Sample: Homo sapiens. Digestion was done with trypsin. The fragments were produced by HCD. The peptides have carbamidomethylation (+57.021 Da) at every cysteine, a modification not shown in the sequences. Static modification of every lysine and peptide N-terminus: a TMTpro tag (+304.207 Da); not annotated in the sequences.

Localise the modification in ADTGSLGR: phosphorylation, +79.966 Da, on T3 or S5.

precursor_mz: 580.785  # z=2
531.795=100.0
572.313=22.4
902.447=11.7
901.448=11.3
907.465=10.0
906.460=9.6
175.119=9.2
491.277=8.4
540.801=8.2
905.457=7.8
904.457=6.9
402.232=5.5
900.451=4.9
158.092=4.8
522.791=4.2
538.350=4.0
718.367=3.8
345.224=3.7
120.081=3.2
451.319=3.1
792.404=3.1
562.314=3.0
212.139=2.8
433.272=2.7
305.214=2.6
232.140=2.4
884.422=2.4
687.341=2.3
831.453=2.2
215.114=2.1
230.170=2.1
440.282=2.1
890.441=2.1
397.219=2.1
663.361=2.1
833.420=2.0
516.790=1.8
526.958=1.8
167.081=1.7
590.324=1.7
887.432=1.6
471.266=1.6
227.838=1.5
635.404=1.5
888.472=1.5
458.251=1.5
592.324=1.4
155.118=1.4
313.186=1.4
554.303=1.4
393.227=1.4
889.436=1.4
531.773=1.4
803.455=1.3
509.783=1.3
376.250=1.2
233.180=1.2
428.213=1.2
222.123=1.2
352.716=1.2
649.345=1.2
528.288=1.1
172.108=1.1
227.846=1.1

Modification site S5, peptide ADTGS(ph)LGR. Putting the modification on S5 matches b3 at 592.324 and b4 at 649.345; putting it on T3 does not.

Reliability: very strong, 99%
Peak annotations: 175.119 [y1], 232.140 [y2], 345.224 [y3], 376.250 [b1], 491.277 [b2], 592.324 [b3], 649.345 [b4], 158.092 [y1-NH3], 215.114 [y2-NH3], 471.266 [y5-H3PO4], 572.313 [y6-H3PO4], 687.341 [y7-H3PO4], 718.367 [b5-H3PO4], 831.453 [b6-H3PO4], 888.472 [b7-H3PO4], 531.795 [prec-H3PO4^2], 305.214 [tag ion]